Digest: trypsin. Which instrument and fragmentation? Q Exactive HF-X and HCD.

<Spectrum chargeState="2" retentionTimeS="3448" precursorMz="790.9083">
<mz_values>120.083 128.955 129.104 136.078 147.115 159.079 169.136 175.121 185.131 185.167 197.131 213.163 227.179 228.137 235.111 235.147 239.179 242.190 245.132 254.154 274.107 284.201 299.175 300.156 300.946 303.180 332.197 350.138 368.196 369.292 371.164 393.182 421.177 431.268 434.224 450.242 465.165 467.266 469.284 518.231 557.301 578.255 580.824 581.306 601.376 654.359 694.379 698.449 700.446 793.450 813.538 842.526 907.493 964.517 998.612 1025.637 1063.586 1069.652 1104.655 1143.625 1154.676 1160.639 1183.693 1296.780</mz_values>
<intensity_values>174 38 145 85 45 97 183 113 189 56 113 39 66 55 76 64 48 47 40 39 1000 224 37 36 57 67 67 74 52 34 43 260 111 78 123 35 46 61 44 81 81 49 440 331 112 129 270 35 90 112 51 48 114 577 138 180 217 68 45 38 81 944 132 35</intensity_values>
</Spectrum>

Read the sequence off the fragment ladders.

Precursor m/z 790.9083 at 2+ works out to 1579.802 Da neutral mass.

y fragments, read from the C-terminus, starting with one water and one proton (19.018):
y1 175.121: +156.103 = R
y2 303.180: +128.059 = Q
y3 434.224: +131.044 = M
y5 694.379: +260.155 = a gap, perhaps F + L/I
y6 793.450: +99.071 = V
y7 907.493: +114.043 = N
y8 964.517: +57.024 = G
y9 1063.586: +99.069 = V
y10 1160.639: +97.053 = P
Last y ion to MH+: 420.17 = unidentified residues

b ladder (N-terminus first), start = proton (1.007):
b2 159.079: +158.072 = a gap, perhaps A + S, or G + T
b3 274.107: +115.028 = D
b4 421.177: +147.070 = F
b5 518.231: +97.054 = P

Partial sequence: [158.072 Da]DFPVGNV[260.155 Da]MQR.

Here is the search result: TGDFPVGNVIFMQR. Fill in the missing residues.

Gap 158.072 -> TG (158.069)
Gap 260.155 -> IF (260.152)
Its calculated mass is 1579.782 Da, and the precursor gives 1579.802.

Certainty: 99%
Annotated peaks:
b3	274.11
y10	1160.64
y8	964.52
y10²⁺	580.82
y5	694.38
a4	393.18
y9	1063.59
internal PV-CO	169.14
Imm-F	120.08
y11²⁺	654.36
y3	434.22
y7	907.49
y1	175.12
internal PV	197.13
y6	793.45
b4	421.18
b2	159.08
b5	518.23
y2	303.18
internal PVGNV	467.27
internal VI-CO	185.17
internal PVGN	368.20
internal FP	245.13
internal VI	213.16
internal PVG	254.15
Probably co-isolated: IAVINAGQIVGIVNAK (2+), giving y1 147.12, b2 185.13, b3 284.20, y3 332.20, y4 431.27, y6 601.38, y7 700.45, y10 998.61, y11 1069.65, y12 1183.69, y13 1296.78